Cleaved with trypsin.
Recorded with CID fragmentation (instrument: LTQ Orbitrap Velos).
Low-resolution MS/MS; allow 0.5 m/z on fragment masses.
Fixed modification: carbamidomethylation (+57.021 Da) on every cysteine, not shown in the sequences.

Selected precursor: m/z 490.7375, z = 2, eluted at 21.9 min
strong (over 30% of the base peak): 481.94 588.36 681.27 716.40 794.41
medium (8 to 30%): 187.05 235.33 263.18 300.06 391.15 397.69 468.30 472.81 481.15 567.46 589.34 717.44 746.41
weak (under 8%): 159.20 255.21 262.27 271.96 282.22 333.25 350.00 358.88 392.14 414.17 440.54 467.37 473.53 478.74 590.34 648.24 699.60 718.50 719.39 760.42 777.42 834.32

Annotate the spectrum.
{"y6": 681.27, "y7": 794.41, "precursor-H2O²⁺": 481.94, "y7²⁺": 397.69, "b2": 187.05, "y5": 567.46, "b3": 300.06, "b5-NH3": 468.30, "y3": 333.25, "y2": 262.27, "a2": 159.20, "b6": 648.24, "b8": 834.32, "b4": 414.17, "b5-H2O": 467.37, "b3-H2O": 282.22, "y7-NH3": 777.42}

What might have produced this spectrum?
1. DAINAYADK (0.99)

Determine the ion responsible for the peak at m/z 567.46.
At m/z 567.46: y5, corresponding to the last 5 residues (AYADK), charge 1+.